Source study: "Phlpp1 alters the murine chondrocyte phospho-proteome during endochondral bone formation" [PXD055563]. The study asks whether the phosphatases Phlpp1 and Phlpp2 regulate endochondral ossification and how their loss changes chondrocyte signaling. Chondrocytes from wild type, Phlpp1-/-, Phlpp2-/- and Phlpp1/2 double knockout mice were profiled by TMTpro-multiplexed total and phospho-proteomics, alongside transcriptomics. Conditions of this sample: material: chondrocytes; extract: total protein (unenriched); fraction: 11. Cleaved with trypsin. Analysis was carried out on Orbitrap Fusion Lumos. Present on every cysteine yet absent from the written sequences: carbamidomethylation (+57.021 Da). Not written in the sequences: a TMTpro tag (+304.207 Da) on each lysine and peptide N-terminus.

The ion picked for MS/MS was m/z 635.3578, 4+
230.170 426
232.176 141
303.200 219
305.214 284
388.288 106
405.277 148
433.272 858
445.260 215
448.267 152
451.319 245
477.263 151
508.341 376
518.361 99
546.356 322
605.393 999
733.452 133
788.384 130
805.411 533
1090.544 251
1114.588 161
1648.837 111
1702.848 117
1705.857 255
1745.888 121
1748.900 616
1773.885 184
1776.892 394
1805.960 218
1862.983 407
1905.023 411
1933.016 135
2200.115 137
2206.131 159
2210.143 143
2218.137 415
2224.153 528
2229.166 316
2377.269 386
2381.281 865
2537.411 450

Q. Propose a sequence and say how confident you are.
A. GDRGDVGEKGPEGAPGK
Reliability: high, 99%

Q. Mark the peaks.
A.
303.200 → y(3)^2+
305.214 → tag ion
451.319 → y(1)
477.263 → b(2)
508.341 → y(2)
605.393 → y(3)
733.452 → y(5)
788.384 → b(5)-NH3
805.411 → b(5)
1090.544 → b(8)
1805.960 → b(12)
1862.983 → b(13)

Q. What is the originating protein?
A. Collagen alpha-1(II) chain (Col2a1, P28481), residues 765 to 781.